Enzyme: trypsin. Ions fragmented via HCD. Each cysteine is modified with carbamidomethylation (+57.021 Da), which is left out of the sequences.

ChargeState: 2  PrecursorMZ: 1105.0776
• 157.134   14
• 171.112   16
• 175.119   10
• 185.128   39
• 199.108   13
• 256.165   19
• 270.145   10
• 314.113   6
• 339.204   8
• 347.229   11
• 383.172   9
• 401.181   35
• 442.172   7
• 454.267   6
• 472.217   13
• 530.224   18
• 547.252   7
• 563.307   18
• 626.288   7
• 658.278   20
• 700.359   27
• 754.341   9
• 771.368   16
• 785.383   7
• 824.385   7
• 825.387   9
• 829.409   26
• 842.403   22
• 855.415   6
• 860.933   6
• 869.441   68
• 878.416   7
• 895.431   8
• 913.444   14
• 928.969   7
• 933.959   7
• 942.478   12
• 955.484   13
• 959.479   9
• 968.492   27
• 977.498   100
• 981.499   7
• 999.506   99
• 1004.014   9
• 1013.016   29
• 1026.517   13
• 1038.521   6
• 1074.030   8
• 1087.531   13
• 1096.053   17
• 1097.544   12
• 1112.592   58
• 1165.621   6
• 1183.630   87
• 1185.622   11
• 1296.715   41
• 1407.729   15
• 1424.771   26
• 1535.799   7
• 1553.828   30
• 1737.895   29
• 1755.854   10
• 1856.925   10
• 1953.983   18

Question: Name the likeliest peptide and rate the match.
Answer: ALAPTW(ox)EQLALGLEHSETVK
Probability correct: 90%

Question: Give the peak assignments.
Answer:
- 347.229: y3
- 563.307: y5
- 700.359: y6
- 829.409: y7
- 942.478: y8
- 999.506: y9
- 1112.592: y10
- 1183.630: y11
- 1296.715: y12
- 1424.771: y13
- 1553.828: y14
- 1856.925: y16
- 928.969: y16^2+
- 1953.983: y17
- 977.498: y17^2+
- 1013.016: y18^2+
- 185.128: b2
- 256.165: b3
- 454.267: b5
- 785.383: b7
- 913.444: b8
- 1026.517: b9
- 1097.544: b10
- 981.499: y9-18
- 1165.621: y11-18
- 1407.729: y13-17
- 1535.799: y14-18
- 1737.895: y15-18
- 869.441: y15-18^2+
- 968.492: y17-18^2+
- 1004.014: y18-18^2+
- 895.431: b8-18
- 157.134: a2
- 1096.053: p-18^2+
- 171.112: internal LG
- 199.108: internal PT
- 270.145: internal APT
- 383.172: internal PTW(ox)-18
- 401.181: internal PTW(ox)
- 472.217: internal APTW(ox)
- 530.224: internal PTW(ox)E
- 658.278: internal PTW(ox)EQ
- 771.368: internal PTW(ox)EQL